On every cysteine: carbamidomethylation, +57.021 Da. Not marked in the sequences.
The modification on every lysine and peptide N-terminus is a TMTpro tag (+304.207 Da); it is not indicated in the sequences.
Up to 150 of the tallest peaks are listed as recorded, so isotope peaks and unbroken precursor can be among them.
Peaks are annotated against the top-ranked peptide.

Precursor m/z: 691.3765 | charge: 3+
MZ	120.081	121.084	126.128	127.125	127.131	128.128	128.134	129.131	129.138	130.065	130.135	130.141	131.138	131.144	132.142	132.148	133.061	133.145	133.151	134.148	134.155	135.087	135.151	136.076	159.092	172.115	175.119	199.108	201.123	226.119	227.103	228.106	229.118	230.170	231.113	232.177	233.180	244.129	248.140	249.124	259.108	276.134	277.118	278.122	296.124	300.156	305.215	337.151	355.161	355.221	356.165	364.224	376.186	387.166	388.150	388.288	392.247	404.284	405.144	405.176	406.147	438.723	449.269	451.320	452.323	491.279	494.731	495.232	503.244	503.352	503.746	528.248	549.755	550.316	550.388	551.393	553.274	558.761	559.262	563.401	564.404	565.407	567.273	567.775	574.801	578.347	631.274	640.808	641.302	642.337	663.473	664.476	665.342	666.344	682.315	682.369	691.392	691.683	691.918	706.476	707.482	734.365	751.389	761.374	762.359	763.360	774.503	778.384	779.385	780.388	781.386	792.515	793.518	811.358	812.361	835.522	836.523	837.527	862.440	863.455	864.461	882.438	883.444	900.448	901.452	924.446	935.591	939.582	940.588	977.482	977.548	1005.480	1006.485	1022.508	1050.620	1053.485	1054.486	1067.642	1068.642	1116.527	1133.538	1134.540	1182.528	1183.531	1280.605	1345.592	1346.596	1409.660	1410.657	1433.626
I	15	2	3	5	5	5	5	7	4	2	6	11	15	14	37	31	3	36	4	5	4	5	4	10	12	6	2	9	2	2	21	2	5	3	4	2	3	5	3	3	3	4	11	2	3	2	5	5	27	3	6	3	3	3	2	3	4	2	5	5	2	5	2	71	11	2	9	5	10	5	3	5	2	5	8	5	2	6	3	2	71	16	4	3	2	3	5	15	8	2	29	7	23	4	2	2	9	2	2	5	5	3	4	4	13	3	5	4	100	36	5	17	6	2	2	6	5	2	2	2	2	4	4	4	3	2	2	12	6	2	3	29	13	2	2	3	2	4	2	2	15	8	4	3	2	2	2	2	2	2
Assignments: 120.08 -> immonium F | 121.08 -> immonium F M+1 | 126.13 -> reporter | 127.13 -> reporter | 127.13 -> reporter | 128.13 -> reporter | 128.13 -> reporter | 129.13 -> reporter | 129.14 -> reporter | 130.14 -> reporter | 130.14 -> reporter | 131.14 -> reporter | 131.14 -> reporter | 132.14 -> reporter | 132.15 -> reporter | 133.15 -> reporter | 133.15 -> reporter | 134.15 -> reporter | 134.16 -> reporter | 135.15 -> reporter | 199.11 -> internal-PE-CO | 201.12 -> internal-EV-CO | 227.10 -> internal-PE | 228.11 -> internal-PE M+1 | 229.12 -> internal-EV | 248.14 -> internal-QF-CO | 249.12 -> internal-FE-CO | 259.11 -> internal-FE-H2O | 276.13 -> internal-QF | 277.12 -> internal-FE | 278.12 -> internal-FE M+1 | 305.22 -> whole tag | 337.15 -> internal-PEQ-H2O | 355.16 -> internal-PEQ | 356.17 -> internal-PEQ M+1 | 376.19 -> internal-FEV | 387.17 -> internal-EQF-H2O | 392.25 -> b1 | 405.18 -> internal-EQF | 449.27 -> b2 | 451.32 -> y1 | 452.32 -> y1 M+1 | 550.32 -> b3 | 564.40 -> y2 | 565.41 -> y2 M+1 | 631.27 -> internal-PEQFE | 663.47 -> y3 | 664.48 -> y3 M+1 | 665.34 -> b4 | 666.34 -> b4 M+1 | 751.39 -> a5 | 761.37 -> b5-H2O | 762.36 -> b5-NH3 | 763.36 -> b5-NH3 M+1 | 774.50 -> y4-H2O | 779.39 -> b5 | 780.39 -> b5 M+1 | 781.39 -> b5 M+2 | 792.52 -> y4 | 793.52 -> y4 M+1 | 939.58 -> y5 | 940.59 -> y5 M+1 | 977.48 -> a7 | 1005.48 -> b7 | 1006.49 -> b7 M+1 | 1050.62 -> y6-NH3 | 1067.64 -> y6 | 1068.64 -> y6 M+1 | 1133.54 -> b8 | 1134.54 -> b8 M+1 | 1280.61 -> b9 | 1409.66 -> b10 | 1410.66 -> b10 M+1
Peptide matches:
* SGTDNPEQFEVLK | confident
Molecular formula: C79[13C]14H148N18[15N]4O30 | Calculated mass: 2071.1083 Da | Share of listed intensity explained: 75% | Backbone bonds with an ion: 11 of 12 | Species: Mus musculus | Specificity: one end was not made by the enzyme

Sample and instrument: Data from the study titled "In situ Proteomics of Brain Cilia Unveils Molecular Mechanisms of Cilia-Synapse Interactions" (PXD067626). The sample comes from Mus musculus. Experimental condition: extract: streptavidin-enriched biotinylated proteins; fraction: fraction 4. Proteins were cut into peptides with trypsin. Fragmentation by HCD.